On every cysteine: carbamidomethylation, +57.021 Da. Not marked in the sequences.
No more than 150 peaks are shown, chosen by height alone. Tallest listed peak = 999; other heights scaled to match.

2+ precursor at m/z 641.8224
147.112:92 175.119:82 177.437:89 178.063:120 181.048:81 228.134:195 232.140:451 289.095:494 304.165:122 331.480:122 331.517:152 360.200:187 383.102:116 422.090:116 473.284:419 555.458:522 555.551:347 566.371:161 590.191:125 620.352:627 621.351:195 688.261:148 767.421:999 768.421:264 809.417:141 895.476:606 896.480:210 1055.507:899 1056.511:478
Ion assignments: 175.119 [y(1) +R]; 232.140 [y(2) +G]; 360.200 [y(3) +Q]; 473.284 [y(4) +L]; 620.352 [y(5) +F]; 767.421 [y(6) +F]; 895.476 [y(7) +Q]; 1055.507 [y(8) +C]; 228.134 [b(2) +(carb)-AI]; 289.095 [internal CQ]; 621.351 [y(5) iso1]; 768.421 [y(6) iso1]; 896.480 [y(7) iso1]; 1056.511 [y(8) iso1]
Proposed peptide: (carb)-AICQFFLQGR
Probability correct: 0.99
Close rivals: none in contention
Chemical formula: C57H87N17O15S; Calculated mass: 1281.6288 Da; Precursor error: +1.1 ppm; Explained intensity: 71%; Backbone bonds with an ion: 8 of 9; Protein match: Nucleoporin NUP42 (NUP42, O15504); Taxon: Homo sapiens; Measured neutral mass: 1281.630 Da

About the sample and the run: The sample is from Homo sapiens. The proteins were cleaved with trypsin. How were the ions fragmented? By HCD.